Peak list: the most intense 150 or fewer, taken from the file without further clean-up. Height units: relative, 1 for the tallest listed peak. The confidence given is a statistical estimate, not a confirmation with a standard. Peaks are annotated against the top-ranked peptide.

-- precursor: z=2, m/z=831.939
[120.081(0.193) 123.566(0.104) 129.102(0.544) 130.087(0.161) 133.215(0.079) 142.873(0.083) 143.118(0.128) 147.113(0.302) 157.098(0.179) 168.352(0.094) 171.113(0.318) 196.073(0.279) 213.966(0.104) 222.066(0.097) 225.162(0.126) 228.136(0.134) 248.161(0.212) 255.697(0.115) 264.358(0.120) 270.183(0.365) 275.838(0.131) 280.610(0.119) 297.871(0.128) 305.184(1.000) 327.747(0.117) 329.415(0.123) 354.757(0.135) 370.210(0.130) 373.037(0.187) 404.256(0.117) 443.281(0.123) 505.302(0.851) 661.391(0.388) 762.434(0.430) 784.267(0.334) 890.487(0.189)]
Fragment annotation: 147.113 is y1 +K, 248.161 is y2 +T, 305.184 is y3 +G, 404.256 is y4 +V, 505.302 is y5 +T, 661.391 is y7 +GV, 762.434 is y8 +T, 890.487 is y9 +Q, 171.113 is b2 +LG, 270.183 is b3 +V, 129.102 is y1-H2O, 130.087 is y1-NH3, 143.118 is a2, 157.098 is int. GV, 228.136 is int. GVA
Likeliest peptide: LGVADGM(ox)LQTGVTVGTK - 99%
Modifications: oxidation on M7
Chemical formula: C70H123N19O25S
Explained intensity: 65%
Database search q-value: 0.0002
Protein match: NAD(P)H oxidoreductase RTN4IP1, mitochondrial (Rtn4ip1, Q924D0)
Measured neutral mass: 1661.863 Da
Order not shown by the fragments: L1-G2, A4-L8, G11-V12

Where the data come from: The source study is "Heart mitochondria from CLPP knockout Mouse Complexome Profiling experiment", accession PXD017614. The sample originates from Mus musculus. Sample conditions: material: heart mitochondria; extract: digitonin, BN-PAGE gel slices. The proteins underwent trypsin digestion. The data come from Q Exactive. The software merged each recognised isotope cluster into one peak at charge 1.